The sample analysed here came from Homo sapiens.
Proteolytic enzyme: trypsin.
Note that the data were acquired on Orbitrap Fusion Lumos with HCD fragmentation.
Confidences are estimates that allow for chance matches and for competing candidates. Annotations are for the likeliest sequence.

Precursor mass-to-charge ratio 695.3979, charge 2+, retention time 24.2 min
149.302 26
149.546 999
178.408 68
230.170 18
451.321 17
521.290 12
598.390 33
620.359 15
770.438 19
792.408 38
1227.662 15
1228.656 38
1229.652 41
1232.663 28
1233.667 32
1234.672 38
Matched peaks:
y1 +K(+304.21): 451.321
y2 +F: 598.390
y4 +GD: 770.438
b2 +(+304.21)-SE: 521.290
b3 +V: 620.359
b5 +GD: 792.408
Candidate sequences:
1) (+304.21)-SEVGDFK(+304.21) (confidence 0.90)
Molecular formula: C50[13C]14H102N10[15N]4O19
Calculated mass: 1388.7797 Da
Error: +1.1 ppm
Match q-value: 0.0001
Source protein: Isoform 2 of Nucleosome-remodeling factor subunit BPTF (BPTF, Q12830-2)
Taxon: Homo sapiens
Neutral mass: 1388.781 Da